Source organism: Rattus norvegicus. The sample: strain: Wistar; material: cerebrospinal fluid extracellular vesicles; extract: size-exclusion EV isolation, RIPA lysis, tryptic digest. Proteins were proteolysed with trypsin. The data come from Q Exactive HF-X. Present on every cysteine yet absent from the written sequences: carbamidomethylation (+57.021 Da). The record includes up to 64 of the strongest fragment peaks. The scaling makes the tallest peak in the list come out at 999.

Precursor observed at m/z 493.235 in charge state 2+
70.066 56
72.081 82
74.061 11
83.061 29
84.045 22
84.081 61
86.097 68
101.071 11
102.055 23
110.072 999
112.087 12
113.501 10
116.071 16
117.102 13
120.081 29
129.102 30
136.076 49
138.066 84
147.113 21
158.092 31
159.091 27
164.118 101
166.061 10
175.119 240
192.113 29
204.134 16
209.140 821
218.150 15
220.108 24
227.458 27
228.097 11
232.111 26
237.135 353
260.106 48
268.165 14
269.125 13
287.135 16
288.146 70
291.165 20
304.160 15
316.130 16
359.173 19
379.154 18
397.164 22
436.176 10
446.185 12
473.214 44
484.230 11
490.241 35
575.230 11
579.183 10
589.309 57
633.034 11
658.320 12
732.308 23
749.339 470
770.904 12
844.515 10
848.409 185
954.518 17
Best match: HVCVWER (99%)
Neutral mass: 984.455 Da
Assignments: Imm-V = 72.08 | Imm-E-H2O = 84.05 | Imm-E = 102.06 | Imm-H = 110.07 | Imm-R-NH3 = 112.09 | y1-NH3 = 158.09 | Imm-W = 159.09 | y1 = 175.12 | a2 = 209.14 | int VC-CO = 232.11 | b2 = 237.14 | int VC = 260.11 | y2-NH3 = 287.14 | y2 = 304.16 | int WE = 316.13 | int VCV = 359.17 | b3-H2O = 379.15 | b3 = 397.16 | int CVW = 446.19 | y3-NH3 = 473.21 | prec-H2O 2+ = 484.23 | y3 = 490.24 | int CVWE = 575.23 | y4 = 589.31 | y5-NH3 = 732.31 | y5 = 749.34 | y6 = 848.41